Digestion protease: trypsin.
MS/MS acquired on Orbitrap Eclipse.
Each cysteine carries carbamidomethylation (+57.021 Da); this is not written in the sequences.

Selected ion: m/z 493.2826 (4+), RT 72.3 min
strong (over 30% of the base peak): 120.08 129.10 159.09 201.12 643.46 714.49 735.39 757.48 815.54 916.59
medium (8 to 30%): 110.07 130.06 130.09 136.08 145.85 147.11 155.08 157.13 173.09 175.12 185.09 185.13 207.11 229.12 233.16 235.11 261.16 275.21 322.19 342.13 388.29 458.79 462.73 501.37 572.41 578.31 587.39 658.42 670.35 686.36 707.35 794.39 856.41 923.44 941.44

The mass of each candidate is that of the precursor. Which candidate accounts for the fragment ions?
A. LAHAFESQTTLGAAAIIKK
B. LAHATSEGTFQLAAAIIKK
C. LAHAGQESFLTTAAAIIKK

C
The b and y ions that match come to 9 for A, 9 for B and 16 for C.

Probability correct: 99%
Ions assigned:
110.07: imm H
120.08: imm F
129.10: y1-H2O
130.09: y1-NH3
147.11: y1
155.08: internal-TA-H2O
157.13: a2
173.09: internal-TA
185.13: b2
207.11: internal-SF-CO
233.16: internal-FL-CO
235.11: internal-SF
261.16: internal-FL
275.21: y2
322.19: b3
388.29: y3
458.79: y9(2+)
501.37: y4
572.41: y5
578.31: b6
643.46: y6
707.35: b7
714.49: y7
794.39: b8
815.54: y8
916.59: y9
923.44: b9-H2O
941.44: b9